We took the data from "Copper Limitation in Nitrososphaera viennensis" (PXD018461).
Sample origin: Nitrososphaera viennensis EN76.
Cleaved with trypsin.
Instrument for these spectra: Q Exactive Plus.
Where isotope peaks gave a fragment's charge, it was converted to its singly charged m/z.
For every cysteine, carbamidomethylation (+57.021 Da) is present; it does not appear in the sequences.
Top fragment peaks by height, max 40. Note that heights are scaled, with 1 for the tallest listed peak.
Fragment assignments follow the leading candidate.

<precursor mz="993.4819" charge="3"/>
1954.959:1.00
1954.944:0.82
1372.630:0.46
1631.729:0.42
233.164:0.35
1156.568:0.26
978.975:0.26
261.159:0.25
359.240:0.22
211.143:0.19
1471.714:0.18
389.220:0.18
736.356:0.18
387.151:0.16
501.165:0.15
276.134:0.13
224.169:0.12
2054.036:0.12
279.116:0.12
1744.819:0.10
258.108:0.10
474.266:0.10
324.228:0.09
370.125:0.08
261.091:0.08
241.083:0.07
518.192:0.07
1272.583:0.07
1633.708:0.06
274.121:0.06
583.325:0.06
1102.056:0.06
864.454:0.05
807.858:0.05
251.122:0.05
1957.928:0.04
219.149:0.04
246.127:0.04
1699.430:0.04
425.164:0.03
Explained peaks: [(359.240, "y3"), (474.266, "y4"), (736.356, "y6"), (864.454, "y7"), (1156.568, "y9"), (1372.630, "y11"), (1471.714, "y12"), (1631.729, "y13"), (1744.819, "y14"), (1954.959, "y16"), (2054.036, "y17"), (261.159, "b2"), (389.220, "b3"), (807.858, "y13-NH3(2+)"), (233.164, "a2"), (211.143, "internal PI"), (246.127, "internal LC-CO"), (251.122, "internal MF-CO"), (258.108, "internal QE"), (261.091, "internal EM"), (274.121, "internal LC"), (276.134, "internal FQ"), (279.116, "internal MF"), (324.228, "internal PIL"), (387.151, "internal QEE"), (518.192, "internal QEEM"), (583.325, "internal PILCV")]
Peptide: LFQEEMFVPILCVTDYEKFDDALR
Certainty: 99%
Alternative assignments: none found
Chemical formula: C136H204N30O41S2
Share of listed intensity explained: 73%
Bond coverage: 13 of 23
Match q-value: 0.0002
Protein: L-glutamate gamma-semialdehyde dehydrogenase (rocA, A0A060HLX1)
Protein positions: 415-438
Neutral mass: 2977.424 Da